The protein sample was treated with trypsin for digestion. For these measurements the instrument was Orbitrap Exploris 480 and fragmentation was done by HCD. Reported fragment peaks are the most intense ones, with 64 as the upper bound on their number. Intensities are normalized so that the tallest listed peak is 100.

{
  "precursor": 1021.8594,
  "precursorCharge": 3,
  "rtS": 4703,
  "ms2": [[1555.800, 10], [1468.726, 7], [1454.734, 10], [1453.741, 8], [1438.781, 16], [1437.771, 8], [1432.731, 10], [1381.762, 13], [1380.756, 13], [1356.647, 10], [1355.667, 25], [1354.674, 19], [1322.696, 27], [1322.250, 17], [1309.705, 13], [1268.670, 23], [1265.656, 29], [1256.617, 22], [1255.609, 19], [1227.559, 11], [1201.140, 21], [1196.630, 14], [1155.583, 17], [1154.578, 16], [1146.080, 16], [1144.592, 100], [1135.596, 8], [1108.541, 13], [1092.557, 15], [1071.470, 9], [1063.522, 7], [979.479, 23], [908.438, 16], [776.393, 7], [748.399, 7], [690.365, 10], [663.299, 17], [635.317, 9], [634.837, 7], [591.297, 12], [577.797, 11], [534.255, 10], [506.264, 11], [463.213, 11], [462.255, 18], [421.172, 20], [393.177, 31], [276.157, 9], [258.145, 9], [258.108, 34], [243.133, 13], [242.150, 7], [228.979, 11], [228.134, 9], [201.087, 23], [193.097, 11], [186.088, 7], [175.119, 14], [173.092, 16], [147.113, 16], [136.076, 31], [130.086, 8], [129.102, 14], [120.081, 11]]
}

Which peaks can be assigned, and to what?
y1 +K = 147.113, y2 +E = 276.157, y4 +SV = 462.255, y5 +E = 591.297, y6 +V = 690.365, y8 +SM = 908.438, y9 +A = 979.479, y10 +I = 1092.557, y21^2 = 1144.592, y22^2 +I = 1201.140, y23^2 +E = 1265.656, b2 +AE = 201.087, b3 +G = 258.108, b4 +Y = 421.172, b5 +I = 534.255, b6 +E = 663.299, y1-H2O = 129.102, y1-NH3 = 130.086, y2-H2O = 258.145, y21-H2O^2 = 1135.596, a2 = 173.092, a4 = 393.177, a5 = 506.264, internal-NL = 228.134, internal-IE = 243.133, imm. Y = 136.076

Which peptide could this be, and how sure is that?
AEGYIEIPSNLDRVETALIASMVESVEK
Probability: 0.99
Alternatives: none in contention

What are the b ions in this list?
b2, b3, b4, b5 and b6.

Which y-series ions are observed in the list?
y1, y2, y4, y5, y6, y8, y9, y10, y21, y22 and y23.